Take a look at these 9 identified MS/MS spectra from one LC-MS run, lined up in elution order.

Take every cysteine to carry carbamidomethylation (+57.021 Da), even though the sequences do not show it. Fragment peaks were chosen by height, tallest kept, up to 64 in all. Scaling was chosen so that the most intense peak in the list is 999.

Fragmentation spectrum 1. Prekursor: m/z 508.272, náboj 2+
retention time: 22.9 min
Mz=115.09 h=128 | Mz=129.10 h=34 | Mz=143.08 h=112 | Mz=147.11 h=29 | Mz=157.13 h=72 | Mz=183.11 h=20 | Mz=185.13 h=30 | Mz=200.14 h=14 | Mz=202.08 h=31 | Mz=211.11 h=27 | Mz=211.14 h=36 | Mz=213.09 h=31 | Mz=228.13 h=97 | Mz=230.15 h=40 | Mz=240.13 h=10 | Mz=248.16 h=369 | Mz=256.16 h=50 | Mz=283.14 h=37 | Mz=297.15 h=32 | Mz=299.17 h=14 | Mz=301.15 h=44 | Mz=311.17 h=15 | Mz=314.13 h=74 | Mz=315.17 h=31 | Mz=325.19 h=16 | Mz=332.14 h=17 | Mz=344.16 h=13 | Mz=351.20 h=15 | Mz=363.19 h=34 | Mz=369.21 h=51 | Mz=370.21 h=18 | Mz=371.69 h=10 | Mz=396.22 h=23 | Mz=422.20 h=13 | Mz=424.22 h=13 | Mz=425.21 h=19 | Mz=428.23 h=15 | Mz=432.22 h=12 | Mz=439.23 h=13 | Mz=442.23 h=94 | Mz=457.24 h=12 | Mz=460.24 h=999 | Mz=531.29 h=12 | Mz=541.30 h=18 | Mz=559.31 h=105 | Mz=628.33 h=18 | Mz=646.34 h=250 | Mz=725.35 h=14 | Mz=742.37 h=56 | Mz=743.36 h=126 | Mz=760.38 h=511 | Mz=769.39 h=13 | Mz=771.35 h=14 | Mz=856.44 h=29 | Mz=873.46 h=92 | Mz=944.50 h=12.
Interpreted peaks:
147.11: y1 +K
248.16: y2 +T
363.19: y3 +D
460.24: y4 +P
559.31: y5 +V
646.34: y6 +S
760.38: y7 +N
873.46: y8 +I
944.50: y9 +A
143.08: b2 +AA
256.16: b3 +I
370.21: b4 +N
457.24: b5 +S
129.10: y1-H2O
230.15: y2-H2O
442.23: y4-H2O
541.30: y5-H2O
628.33: y6-H2O
742.37: y7-H2O
743.36: y7-NH3
371.69: y7-H2O++
856.44: y8-NH3
428.23: y8-H2O++
439.23: b5-H2O
115.09: a2
157.13: int. AI-CO
185.13: int. AI
200.14: int. IN-CO
202.08: int. NS
213.09: int. PD
228.13: int. IN
283.14: int. NSV-H2O
297.15: int. INS-H2O
299.17: int. AIN
301.15: int. NSV
314.13: int. PDT
315.17: int. INS
Sequences that fit: {"AAINSVPDTK": "99%"}
Theoretical neutral mass: 1014.5346 Da | Explained intensity: 91% | Bond coverage: 9 of 9 | Protein: Dihydrolipoamide acetyltransferase component of pyruvate dehydrogenase complex (Fjoh_1552, A5FJN7) | Position in protein: 364-373 | Observed mass: 1014.529 Da

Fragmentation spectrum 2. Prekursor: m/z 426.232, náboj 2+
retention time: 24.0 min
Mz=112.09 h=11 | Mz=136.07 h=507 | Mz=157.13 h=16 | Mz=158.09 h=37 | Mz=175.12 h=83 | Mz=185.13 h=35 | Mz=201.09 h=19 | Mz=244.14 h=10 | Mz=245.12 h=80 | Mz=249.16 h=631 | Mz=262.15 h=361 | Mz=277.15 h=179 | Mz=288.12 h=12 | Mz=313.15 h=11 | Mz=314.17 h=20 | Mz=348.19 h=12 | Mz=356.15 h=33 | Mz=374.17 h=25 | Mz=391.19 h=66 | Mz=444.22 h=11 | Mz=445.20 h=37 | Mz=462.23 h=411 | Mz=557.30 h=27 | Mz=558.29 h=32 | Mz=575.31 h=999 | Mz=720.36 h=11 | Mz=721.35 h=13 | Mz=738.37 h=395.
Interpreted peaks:
175.12: y1 +R
262.15: y2 +S
391.19: y3 +E
462.23: y4 +A
575.31: y5 +I
738.37: y6 +Y
277.15: b2 +IY
158.09: y1-NH3
244.14: y2-H2O
245.12: y2-NH3
374.17: y3-NH3
444.22: y4-H2O
445.20: y4-NH3
557.30: y5-H2O
558.29: y5-NH3
720.36: y6-H2O
721.35: y6-NH3
249.16: a2
157.13: int. IA-CO
185.13: int. IA
201.09: int. AE
288.12: int. AES
314.17: int. IAE
348.19: int. YIA
112.09: immonium R-NH3
136.07: immonium Y
Sequences that fit: {"IYIAESR": "99%"}
Theoretical neutral mass: 850.4549 Da | Explained intensity: 99% | Bond coverage: 6 of 6 | Protein: SusC-like TonB-dependent receptor (Fjoh_0736, A5FLZ8) | Position in protein: 885-891 | Observed mass: 850.449 Da

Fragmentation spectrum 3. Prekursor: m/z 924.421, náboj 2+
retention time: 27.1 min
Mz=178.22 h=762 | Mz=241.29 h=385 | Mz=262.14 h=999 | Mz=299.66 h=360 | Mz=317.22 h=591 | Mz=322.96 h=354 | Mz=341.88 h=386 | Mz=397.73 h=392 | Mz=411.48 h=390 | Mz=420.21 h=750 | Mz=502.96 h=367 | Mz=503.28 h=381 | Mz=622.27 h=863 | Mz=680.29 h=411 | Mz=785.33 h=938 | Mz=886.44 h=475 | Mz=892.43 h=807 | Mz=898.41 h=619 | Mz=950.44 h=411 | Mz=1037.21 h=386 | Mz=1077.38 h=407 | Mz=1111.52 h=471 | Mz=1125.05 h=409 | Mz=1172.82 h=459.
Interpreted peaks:
262.14: y2 +DK
420.21: y4 +SA
622.27: y6 +SD
785.33: y7 +Y
898.41: y8 +I
1111.52: y11 +GGV
950.44: b9
886.44: b9-CH4SO
892.43: parent-CH4SO++
Sequences that fit: {"KGEM(+15.99)QFGGVIYSDSADK": "90%"}
Theoretical neutral mass: 1846.8407 Da | Explained intensity: 50% | Bond coverage: 6 of 16 | Protein: Propionyl-CoA carboxylase (Fjoh_2546, A5FGV0) | Position in protein: 345-361 | Observed mass: 1846.827 Da

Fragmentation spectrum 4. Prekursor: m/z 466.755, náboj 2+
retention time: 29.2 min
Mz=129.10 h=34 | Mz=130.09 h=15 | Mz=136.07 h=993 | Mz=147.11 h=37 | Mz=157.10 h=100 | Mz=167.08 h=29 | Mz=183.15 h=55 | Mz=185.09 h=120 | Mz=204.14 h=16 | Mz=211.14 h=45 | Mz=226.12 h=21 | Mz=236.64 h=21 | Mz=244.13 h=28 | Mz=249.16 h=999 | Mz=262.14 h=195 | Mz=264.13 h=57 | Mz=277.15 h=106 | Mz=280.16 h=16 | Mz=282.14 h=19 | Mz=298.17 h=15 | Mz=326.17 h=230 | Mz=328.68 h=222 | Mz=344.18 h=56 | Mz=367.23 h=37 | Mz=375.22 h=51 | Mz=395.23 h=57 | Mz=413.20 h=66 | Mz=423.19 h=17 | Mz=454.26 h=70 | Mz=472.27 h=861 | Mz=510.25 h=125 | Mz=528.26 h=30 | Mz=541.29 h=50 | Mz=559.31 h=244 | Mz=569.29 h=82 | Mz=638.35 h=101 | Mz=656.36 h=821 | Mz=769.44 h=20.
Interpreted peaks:
147.11: y1 +K
262.14: y2 +D
375.22: y3 +L
472.27: y4 +P
236.64: y4++
559.31: y5 +S
656.36: y6 +P
328.68: y6++
769.44: y7 +L
277.15: b2 +YL
129.10: y1-H2O
130.09: y1-NH3
244.13: y2-H2O
454.26: y4-H2O
541.29: y5-H2O
638.35: y6-H2O
249.16: a2
157.10: int. PS-CO
167.08: int. PS-H2O
183.15: int. LP-CO
185.09: int. PS
211.14: int. LP
264.13: int. PSP-H2O
280.16: int. LPS-H2O
282.14: int. PSP
298.17: int. LPS
326.17: int. PLD
395.23: int. LPSP
413.20: int. SPLD
510.25: int. PSPLD
136.07: immonium Y
Sequences that fit: {"YLPSPLDK": "99%"}
Theoretical neutral mass: 931.5015 Da | Explained intensity: 96% | Bond coverage: 7 of 7 | Protein: Elongation factor G (fusA, A5FMY3) | Position in protein: 290-297 | Observed mass: 931.495 Da

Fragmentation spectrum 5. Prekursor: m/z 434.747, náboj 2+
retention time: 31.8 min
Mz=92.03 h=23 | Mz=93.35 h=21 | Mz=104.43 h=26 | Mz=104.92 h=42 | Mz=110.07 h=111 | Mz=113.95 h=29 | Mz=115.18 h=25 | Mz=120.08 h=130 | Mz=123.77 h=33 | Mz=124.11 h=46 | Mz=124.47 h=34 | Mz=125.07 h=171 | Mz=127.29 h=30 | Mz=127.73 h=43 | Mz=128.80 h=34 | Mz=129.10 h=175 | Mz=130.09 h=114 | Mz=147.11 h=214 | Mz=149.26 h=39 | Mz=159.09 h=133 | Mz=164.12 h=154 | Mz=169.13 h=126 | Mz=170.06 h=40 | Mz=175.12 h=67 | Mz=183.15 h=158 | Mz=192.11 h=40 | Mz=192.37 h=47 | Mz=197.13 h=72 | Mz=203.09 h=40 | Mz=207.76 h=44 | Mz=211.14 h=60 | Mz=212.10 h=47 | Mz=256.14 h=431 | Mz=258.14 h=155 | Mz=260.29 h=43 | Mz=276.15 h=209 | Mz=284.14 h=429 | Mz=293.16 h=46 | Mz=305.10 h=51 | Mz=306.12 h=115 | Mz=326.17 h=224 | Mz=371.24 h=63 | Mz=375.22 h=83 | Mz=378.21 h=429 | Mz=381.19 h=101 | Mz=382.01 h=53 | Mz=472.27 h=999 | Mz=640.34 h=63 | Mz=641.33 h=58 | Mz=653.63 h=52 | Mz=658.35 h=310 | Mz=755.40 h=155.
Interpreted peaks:
147.11: y1 +K
276.15: y2 +E
375.22: y3 +V
472.27: y4 +P
658.35: y5 +W
755.40: y6 +P
378.21: y6++
211.14: b2 +LP
129.10: y1-H2O
130.09: y1-NH3
258.14: y2-H2O
640.34: y5-H2O
641.33: y5-NH3
183.15: a2
169.13: int. PV-CO
197.13: int. PV
256.14: int. PW-CO
284.14: int. PW
326.17: int. PVE
381.19: int. PWP
159.09: immonium W
Sequences that fit: {"LPWPVEK": "99%"}
Theoretical neutral mass: 867.4854 Da | Explained intensity: 73% | Bond coverage: 6 of 6 | Protein: Peptidase subfamily M23B-like protein (Fjoh_1067, A5FL26) | Position in protein: 290-296 | Observed mass: 867.479 Da

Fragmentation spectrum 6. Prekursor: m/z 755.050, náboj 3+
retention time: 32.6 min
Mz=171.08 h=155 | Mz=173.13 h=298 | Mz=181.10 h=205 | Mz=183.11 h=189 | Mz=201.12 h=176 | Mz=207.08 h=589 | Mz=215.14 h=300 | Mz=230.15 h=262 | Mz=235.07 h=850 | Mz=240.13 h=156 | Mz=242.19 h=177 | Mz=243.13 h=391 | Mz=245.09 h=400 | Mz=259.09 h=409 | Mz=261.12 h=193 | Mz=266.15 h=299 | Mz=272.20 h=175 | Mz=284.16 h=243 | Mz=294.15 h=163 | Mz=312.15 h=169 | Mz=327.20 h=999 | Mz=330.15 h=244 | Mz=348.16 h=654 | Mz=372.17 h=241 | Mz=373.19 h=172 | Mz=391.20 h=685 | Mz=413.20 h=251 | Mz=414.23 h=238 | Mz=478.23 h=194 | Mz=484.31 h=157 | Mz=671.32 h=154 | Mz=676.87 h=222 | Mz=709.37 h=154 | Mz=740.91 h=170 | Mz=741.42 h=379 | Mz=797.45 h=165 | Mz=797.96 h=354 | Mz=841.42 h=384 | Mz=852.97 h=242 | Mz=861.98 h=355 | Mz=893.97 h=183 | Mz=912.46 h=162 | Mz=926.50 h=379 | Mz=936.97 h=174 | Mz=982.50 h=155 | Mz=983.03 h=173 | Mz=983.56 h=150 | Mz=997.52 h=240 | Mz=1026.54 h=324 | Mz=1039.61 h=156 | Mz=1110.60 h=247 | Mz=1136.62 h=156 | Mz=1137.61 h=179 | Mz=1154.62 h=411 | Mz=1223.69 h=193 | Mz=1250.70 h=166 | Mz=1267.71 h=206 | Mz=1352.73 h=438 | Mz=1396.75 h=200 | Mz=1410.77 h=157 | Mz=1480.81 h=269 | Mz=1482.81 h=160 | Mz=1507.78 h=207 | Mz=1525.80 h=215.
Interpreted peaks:
294.15: y2 +M(+15.99)K
391.20: y3 +P
478.23: y4 +S
893.97: y15++
235.07: b2 +M(+15.99)S
348.16: b3 +I
936.97: b16++
230.15: y2-CH4SO
327.20: y3-CH4SO
373.19: y3-H2O
414.23: y4-CH4SO
841.42: y8-CH4SO
997.52: y9-CH4SO
1110.60: y10-CH4SO
1223.69: y11-CH4SO
1352.73: y12-CH4SO
1480.81: y13-CH4SO
861.98: y15-CH4SO++
171.08: b2-CH4SO
284.16: b3-CH4SO
330.15: b3-H2O
413.20: b4-CH4SO
912.46: b8-CH4SO
207.08: a2
372.17: int. IEE
484.31: int. IKEI
Sequences that fit: {"M(+15.99)SIEEIKEIIRPCGLSPM(+15.99)K": "90%"}
Theoretical neutral mass: 2262.1422 Da | Explained intensity: 50% | Bond coverage: 6 of 18 | Protein: Endonuclease III (nth, A5FH51) | Position in protein: 68-86 | Observed mass: 2262.128 Da

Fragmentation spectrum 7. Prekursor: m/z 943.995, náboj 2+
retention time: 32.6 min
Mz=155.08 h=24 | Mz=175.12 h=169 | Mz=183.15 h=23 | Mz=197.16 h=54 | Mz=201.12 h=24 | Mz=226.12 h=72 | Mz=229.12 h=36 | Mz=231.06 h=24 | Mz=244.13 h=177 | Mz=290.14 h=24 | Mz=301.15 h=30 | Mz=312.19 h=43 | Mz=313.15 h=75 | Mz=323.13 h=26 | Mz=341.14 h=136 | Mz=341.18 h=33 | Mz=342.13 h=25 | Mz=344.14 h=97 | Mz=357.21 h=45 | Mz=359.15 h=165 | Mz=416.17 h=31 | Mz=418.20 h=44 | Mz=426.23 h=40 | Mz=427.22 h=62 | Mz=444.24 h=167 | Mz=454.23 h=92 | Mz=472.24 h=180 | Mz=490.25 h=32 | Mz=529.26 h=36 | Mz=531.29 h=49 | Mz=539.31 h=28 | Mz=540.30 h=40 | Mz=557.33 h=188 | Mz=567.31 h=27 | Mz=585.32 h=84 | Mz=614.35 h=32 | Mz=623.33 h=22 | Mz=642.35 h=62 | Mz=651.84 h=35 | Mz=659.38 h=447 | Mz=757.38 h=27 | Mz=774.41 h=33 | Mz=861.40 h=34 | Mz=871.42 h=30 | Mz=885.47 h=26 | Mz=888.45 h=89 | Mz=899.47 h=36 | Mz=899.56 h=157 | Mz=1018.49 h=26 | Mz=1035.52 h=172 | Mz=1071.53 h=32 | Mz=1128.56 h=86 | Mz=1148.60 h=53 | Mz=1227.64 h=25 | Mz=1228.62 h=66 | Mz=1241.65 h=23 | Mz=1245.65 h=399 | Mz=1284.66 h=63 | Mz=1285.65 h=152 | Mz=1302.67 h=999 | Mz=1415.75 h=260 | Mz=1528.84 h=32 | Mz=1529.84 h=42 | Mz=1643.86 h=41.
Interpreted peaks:
175.12: y1 +R
290.14: y2 +D
418.20: y3 +Q
531.29: y4 +L
659.38: y5 +K
774.41: y6 +D
888.45: y7 +N
1035.52: y8 +F
1148.60: y9 +I
1245.65: y10 +P
623.33: y10++
1302.67: y11 +G
651.84: y11++
1415.75: y12 +I
1528.84: y13 +L
1643.86: y14 +D
244.13: b2 +KD
359.15: b3 +D
472.24: b4 +L
585.32: b5 +I
642.35: b6 +G
1228.62: b11
757.38: y6-NH3
871.42: y7-NH3
1018.49: y8-NH3
1227.64: y10-H2O
1284.66: y11-H2O
1285.65: y11-NH3
226.12: b2-H2O
341.14: b3-H2O
342.13: b3-NH3
454.23: b4-H2O
567.31: b5-H2O
444.24: a4
557.33: a5
614.35: a6
155.08: int. GP
201.12: int. DL-CO
229.12: int. DL
231.06: int. DD
344.14: int. DDL
357.21: int. DKL
1529.84: y13 isotope
Sequences that fit: {"KDDLIGPIFNDKLQDR": "99%"}
Theoretical neutral mass: 1885.9898 Da | Explained intensity: 84% | Bond coverage: 14 of 15 | Protein: Truncated hemoglobins-like protein (Fjoh_1904, A5FIM9) | Position in protein: 49-64 | Observed mass: 1885.975 Da

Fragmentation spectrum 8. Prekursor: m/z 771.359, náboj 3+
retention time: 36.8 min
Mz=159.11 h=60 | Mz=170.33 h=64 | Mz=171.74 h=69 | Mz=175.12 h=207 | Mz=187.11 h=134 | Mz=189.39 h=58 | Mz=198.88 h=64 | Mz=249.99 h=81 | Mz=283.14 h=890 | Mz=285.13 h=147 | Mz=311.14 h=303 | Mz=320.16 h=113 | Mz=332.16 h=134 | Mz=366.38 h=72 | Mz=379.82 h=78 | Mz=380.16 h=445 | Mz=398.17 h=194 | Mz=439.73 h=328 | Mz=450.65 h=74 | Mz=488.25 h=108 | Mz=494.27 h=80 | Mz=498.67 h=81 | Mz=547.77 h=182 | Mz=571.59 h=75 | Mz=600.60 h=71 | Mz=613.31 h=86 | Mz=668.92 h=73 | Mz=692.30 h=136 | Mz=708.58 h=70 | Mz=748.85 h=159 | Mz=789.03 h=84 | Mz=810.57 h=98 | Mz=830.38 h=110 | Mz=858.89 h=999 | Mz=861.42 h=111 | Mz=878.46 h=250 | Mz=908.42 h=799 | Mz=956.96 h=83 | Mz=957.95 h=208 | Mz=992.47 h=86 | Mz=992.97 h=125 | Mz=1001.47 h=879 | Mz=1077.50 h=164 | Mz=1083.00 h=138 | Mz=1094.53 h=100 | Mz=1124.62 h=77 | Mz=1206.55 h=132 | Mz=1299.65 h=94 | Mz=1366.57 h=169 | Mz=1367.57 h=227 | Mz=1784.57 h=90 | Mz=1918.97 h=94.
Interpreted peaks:
175.12: y1 +R
878.46: y7
439.73: y7++
1094.53: y9 +TD
547.77: y9++
692.30: y11++ +CE
748.85: y12++ +I
830.38: y13++ +Y
858.89: y14++ +G
908.42: y15++ +V
957.95: y16++ +V
1001.47: y17++ +S
1083.00: y18++ +Y
311.14: b2 +FY
398.17: b3 +S
613.31: y5-NH3
861.42: y7-NH3
1077.50: y9-NH3
1206.55: y10-NH3
1366.57: y11-NH3
992.47: y17-H2O++
992.97: y17-NH3++
380.16: b3-H2O
283.14: a2
159.11: int. SV-CO
187.11: int. SV
320.16: int. VGY
1367.57: y11-NH3 isotope
Sequences that fit: {"FYSVVGYICETDTFANNRR": "99%"}
Theoretical neutral mass: 2311.0692 Da | Explained intensity: 79% | Bond coverage: 11 of 18 | Protein: Diaminopimelate decarboxylase (lysA, A5FHY9) | Position in protein: 320-338 | Observed mass: 2311.055 Da

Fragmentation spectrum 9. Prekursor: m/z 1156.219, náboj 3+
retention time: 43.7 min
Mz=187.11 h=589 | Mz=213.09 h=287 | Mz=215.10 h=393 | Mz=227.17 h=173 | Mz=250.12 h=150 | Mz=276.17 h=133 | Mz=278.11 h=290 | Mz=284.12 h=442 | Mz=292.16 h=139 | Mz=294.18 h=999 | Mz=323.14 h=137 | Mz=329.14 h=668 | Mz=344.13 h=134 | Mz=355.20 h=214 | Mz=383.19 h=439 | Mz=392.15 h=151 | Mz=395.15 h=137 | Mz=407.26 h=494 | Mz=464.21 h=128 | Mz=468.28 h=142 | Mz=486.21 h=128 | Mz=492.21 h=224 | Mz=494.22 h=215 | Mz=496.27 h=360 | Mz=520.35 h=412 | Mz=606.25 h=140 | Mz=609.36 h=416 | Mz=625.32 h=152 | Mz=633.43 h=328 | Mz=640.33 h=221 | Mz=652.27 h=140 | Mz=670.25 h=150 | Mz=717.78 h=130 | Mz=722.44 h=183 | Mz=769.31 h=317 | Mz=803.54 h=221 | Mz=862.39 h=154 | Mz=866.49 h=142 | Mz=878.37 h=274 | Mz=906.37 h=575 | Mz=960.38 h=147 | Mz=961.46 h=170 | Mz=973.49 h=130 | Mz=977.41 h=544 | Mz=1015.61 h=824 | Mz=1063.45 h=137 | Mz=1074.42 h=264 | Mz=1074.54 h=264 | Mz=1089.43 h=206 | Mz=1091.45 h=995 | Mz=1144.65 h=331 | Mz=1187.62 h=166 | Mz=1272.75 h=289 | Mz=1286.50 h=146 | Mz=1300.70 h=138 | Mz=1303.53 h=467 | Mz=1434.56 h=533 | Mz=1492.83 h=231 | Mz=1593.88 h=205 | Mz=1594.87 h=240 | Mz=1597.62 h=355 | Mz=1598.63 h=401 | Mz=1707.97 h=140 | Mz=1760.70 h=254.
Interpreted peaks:
294.18: y2 +FK
407.26: y3 +L
520.35: y4 +L
633.43: y5 +L
803.54: y7 +AV
1015.61: y9 +PD
1144.65: y10 +E
1272.75: y11 +K
1492.83: y13 +GY
1593.88: y14 +T
215.10: b2 +DV
329.14: b3 +N
492.21: b4 +Y
606.25: b5 +N
769.31: b6 +Y
906.37: b7 +H
977.41: b8 +A
1091.45: b9 +N
1303.53: b11 +PD
652.27: b11++
1434.56: b12 +M
717.78: b12++
1597.62: b13 +Y
1760.70: b14 +Y
276.17: y2-H2O
960.38: b8-NH3
1074.42: b9-NH3
1286.50: b11-NH3
1089.43: b18-NH3++
187.11: a2
464.21: a4
878.37: a7
1063.45: a9
213.09: int. PD
227.17: int. LL
250.12: int. NY-CO
278.11: int. NY
284.12: int. PDA
292.16: int. YK
323.14: int. HAN
344.13: int. PDM
355.20: int. KEP
383.19: int. PDAV
392.15: int. NYN
486.21: int. NYHA
496.27: int. PDAVL
609.36: int. PDAVLL
670.25: int. PDMYY
1594.87: y14 isotope
1598.63: b13 isotope
Sequences that fit: {"DVNYNYHANPDMYYLTGYKEPDAVLLLFK": "99%"}
Theoretical neutral mass: 3465.6591 Da | Explained intensity: 87% | Bond coverage: 22 of 28 | Protein: Xaa-Pro aminopeptidase (Fjoh_0276, A5FN99) | Position in protein: 63-91 | Observed mass: 3465.635 Da

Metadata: organism=Flavobacterium johnsoniae UW101. Sample details: strain: UW101; material: soluble fraction; extract: SDS-PAGE gel bands, trypsin digest. Proteolysis was carried out with trypsin. Acquisition instrument: Orbitrap Fusion Lumos.